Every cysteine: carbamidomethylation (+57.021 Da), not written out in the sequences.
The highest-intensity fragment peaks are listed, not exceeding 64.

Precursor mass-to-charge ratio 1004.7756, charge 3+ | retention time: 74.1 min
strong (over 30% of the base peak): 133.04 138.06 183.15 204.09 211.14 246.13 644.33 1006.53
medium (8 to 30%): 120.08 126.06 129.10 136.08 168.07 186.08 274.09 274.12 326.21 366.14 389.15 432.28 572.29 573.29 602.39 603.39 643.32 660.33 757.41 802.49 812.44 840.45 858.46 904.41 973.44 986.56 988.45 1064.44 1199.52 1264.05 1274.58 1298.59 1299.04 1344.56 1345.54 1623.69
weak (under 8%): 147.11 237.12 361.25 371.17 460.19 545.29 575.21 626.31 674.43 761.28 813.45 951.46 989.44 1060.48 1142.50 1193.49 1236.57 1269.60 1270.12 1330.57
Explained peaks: y(3) +PLP at 326.21; b(2) +CL at 274.12; b(3) +D at 389.15; b(4) +A at 460.19; b(5) +D at 575.21; b(7) +DA at 761.28; b(9) +KV at 988.45; b(11) +TF at 1236.57; b(14) +EEE at 1623.69; b(19) 2+ at 1060.48; b(21) 2+ +YD at 1199.52; b(22) 2+ +E at 1264.05; y(2)-H2O at 211.14; y(11)-H2O at 1274.58; a(1) at 133.04; a(2) at 246.13; internal CPL at 371.17; internal PGKDVY at 660.33; immonium F at 120.08; immonium Y at 136.08
Best hit: CLDADDAKVTFEEEPGKDVYDECPLP (prob. 90%)
Mods: only the fixed ones
Calculated mass: 3011.3052 Da
Precursor error: -0.1 ppm
Intensity explained: 29%
Bond coverage: 12 of 25
Measured neutral mass: 3011.305 Da
Order not shown by the fragments: C1-L2, D6-A7, K8-V9, T10-F11, P15-V19, Y20-D21, P24-P26

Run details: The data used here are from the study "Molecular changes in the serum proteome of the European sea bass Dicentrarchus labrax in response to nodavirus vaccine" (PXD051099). organism=Dicentrarchus labrax. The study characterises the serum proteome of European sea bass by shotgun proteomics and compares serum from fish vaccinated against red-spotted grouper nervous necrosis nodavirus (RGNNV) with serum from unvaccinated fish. Conditions of this sample: material: blood serum. Protein digestion was performed with trypsin. Measurements were performed with Orbitrap Exploris 480 as the instrument.